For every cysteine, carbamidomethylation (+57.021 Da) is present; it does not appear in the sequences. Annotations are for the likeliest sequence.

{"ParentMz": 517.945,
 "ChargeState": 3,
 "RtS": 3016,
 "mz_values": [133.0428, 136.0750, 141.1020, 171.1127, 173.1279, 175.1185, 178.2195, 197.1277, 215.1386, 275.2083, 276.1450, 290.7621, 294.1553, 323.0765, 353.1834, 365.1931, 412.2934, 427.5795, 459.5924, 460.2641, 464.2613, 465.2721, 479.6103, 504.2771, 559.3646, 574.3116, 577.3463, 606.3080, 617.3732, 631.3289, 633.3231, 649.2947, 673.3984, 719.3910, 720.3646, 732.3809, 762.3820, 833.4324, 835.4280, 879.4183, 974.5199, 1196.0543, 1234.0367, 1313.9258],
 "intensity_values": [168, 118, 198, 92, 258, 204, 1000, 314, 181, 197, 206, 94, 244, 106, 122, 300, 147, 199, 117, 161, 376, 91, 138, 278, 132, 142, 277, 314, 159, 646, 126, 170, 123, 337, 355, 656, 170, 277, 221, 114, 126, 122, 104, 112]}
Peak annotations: 133.0428 -> immonium C(cam), 141.1020 -> b3-H2O++, 412.2934 -> b4+, 460.2641 -> b8++, 504.2771 -> y3+, 559.3646 -> b5+, 633.3231 -> y4+, 719.3910 -> b6+, 720.3646 -> y5+, 833.4324 -> y6+
Sequences that fit:
1. KAVLFCLSEDKK(gg) | 60%
2. KAVLFCLSEDK(gg)K | 40%
These differ only in where the modification sits.
Species: Homo sapiens
Measured neutral mass: 1550.813 Da

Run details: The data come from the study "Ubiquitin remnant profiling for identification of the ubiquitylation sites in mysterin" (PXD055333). The sample derives from Homo sapiens. Sample conditions: strain: HEK293T; material: cells; genotype: mysterin ATPase mutant (K2426A/K2775A) overexpression; extract: K-ε-GG ubiquitin remnant peptide enrichment. Digest: trypsin. Acquisition: HCD on Orbitrap Fusion Lumos.